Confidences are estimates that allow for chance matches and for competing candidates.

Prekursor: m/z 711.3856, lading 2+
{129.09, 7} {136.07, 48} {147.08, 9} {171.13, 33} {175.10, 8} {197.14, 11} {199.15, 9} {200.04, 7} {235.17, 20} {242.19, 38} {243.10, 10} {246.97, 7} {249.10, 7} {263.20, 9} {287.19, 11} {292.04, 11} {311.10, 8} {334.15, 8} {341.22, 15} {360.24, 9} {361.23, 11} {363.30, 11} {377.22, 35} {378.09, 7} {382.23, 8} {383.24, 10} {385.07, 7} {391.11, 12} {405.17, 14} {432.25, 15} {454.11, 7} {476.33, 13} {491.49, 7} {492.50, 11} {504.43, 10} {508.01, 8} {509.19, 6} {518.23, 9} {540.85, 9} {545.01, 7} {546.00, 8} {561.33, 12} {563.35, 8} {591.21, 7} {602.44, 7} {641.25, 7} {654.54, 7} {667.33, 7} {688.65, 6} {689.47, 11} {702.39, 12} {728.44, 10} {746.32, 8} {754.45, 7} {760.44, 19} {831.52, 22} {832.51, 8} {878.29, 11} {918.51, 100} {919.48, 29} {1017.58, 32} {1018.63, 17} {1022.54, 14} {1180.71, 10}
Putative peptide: LGAYVSAAQEATIK (confidence 99%)
Calculated mass: 1420.7562 Da
Precursor error: +0.3 ppm
Intensity explained: 58%
Cleavages seen: 11 of 13
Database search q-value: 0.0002
Measured neutral mass: 1420.757 Da
Order not shown by the fragments: L1-G2, T12-I13
Peaks accounted for: 129.09 y1-H2O+, 136.07 immonium Y, 147.08 y1+, 171.13 b2+, 242.19 b3+, 361.23 y3+, 377.22 a4+, 405.17 b4+, 432.25 y4+, 476.33 a5+, 504.43 b5+, 561.33 y5+, 563.35 a6+, 689.47 y6+, 702.39 parent-H2O++, 760.44 y7+, 831.52 y8+, 832.51 y8+ M+1, 918.51 y9+, 919.48 y9+ M+1, 1017.58 y10+, 1018.63 y10+ M+1, 1180.71 y11+

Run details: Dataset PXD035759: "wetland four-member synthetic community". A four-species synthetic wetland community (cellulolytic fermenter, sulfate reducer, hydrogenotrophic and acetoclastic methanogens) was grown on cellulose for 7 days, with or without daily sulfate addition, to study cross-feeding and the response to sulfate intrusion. Sample conditions: organism: Ruminiclostridium cellulolyticum + Desulfovibrio vulgaris + Methanospirillum hungatei + Methanosaeta concilii; strain: H10 + Hildenborough + JF-1 + GP6; material: cells (quad-culture cell pellet); medium: modified VM medium with 10 g/L cellulose. The proteins were cleaved with trypsin. Fragmentation: HCD; instrument: LTQ Orbitrap Elite. Expect fragment mass errors of up to 0.5 m/z.